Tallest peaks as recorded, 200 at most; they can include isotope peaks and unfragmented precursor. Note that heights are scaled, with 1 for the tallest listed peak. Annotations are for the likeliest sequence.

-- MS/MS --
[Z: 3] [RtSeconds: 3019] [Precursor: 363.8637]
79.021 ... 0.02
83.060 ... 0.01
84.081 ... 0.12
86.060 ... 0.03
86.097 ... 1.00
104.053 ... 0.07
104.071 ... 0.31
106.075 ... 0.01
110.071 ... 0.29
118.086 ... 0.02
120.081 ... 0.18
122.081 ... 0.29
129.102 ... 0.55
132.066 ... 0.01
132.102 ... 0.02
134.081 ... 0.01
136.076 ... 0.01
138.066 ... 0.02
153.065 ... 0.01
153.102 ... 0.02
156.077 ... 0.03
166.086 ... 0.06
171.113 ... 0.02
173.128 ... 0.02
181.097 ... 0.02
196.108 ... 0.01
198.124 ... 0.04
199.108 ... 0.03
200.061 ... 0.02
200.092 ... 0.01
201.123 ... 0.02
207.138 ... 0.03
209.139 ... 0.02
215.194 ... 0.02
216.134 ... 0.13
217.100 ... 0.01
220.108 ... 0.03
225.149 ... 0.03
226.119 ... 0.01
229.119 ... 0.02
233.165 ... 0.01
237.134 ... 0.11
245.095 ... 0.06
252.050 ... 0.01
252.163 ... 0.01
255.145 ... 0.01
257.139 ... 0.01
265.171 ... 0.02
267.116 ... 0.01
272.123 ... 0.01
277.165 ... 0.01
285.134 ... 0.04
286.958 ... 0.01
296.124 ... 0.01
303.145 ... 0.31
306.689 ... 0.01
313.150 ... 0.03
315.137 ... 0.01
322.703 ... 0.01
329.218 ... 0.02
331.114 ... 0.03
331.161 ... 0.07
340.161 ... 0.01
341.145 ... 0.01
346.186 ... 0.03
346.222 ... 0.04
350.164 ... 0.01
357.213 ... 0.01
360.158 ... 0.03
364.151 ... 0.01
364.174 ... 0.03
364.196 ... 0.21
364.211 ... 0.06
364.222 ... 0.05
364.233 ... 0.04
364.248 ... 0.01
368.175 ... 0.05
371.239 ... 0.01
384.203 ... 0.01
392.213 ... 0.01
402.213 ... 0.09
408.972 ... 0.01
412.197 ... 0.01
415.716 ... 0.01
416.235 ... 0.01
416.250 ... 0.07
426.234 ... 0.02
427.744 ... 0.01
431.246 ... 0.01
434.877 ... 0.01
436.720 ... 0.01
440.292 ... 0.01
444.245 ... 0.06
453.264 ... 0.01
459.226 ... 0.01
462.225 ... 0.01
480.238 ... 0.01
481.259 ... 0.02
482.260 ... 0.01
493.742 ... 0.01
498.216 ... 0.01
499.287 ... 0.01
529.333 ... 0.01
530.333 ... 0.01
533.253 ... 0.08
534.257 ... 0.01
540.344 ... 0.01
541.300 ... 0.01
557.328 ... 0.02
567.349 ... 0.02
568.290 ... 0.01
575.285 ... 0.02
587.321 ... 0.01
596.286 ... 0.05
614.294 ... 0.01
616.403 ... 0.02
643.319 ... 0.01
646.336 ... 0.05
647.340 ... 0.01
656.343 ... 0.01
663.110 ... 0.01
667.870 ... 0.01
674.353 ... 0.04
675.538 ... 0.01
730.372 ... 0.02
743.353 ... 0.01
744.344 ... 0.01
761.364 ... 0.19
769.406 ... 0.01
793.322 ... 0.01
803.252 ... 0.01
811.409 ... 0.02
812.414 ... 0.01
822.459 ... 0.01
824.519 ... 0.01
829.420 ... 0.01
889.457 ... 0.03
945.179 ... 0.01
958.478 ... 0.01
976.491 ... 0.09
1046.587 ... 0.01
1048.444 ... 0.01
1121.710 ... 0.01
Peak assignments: 166.086 [y1+ +F], 303.145 [y2+ +H], 402.213 [y3+ +V], 533.253 [y4+ +M], 646.336 [y5+ +I], 761.364 [y6+ +D], 889.457 [y7+ +K], 976.491 [y8+ +S], 201.123 [b2+ +LS], 329.218 [b3+ +K], 444.245 [b4+ +D], 557.328 [b5+ +I], 285.134 [y2-H2O+], 384.203 [y3-H2O+], 743.353 [y6-H2O+], 436.720 [y7-NH3++], 958.478 [y8-H2O+], 480.238 [y8-NH3++], 426.234 [b4-H2O+], 173.128 [a2+], 416.250 [a4+], 529.333 [a5+], 198.124 [int(SK-H2O)], 209.139 [int(VH-CO)], 216.134 [int(SK)], 229.119 [int(DI)], 237.134 [int(VH)], 313.150 [int(SKD-H2O)], 331.161 [int(SKD)], 357.213 [int(KDI)], 360.158 [int(DIM)], 368.175 [int(MVH)], 459.226 [int(DIMV)], 481.259 [int(IMVH)], 84.081 [immonium K-NH3], 86.097 [immonium L/I], 104.053 [immonium M], 110.071 [immonium H], 120.081 [immonium F], 482.260 [int(IMVH) isotope], 530.333 [a5+ isotope], 534.257 [y4+ isotope], 647.340 [y5+ isotope]
Top hit: LSKDIMVHF, 99%
Chemical formula: C50H80N12O13S | Calculated mass: 1088.5689 Da | Intensity explained: 56% | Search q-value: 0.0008 | Protein: Cullin-4A (CUL4A, Q13619) | Location: 500-508 | Protein's organism: Homo sapiens | Neutral mass: 1088.569 Da

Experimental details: Species listed for the study: Homo sapiens and Human immunodeficiency virus 1. Sample details: strain: CD4.221-C*12:02; material: B lymphoblastoid cells; treatment: HIV-1 NL4-3 PolV472A infection; genotype: virus Pol V472A mutant; time: 3 days post infection; extract: HLA class I peptides (W6/32 immunoprecipitation); fraction: odd fraction pool. No protease was added before measurement. MS used: Q Exactive HF.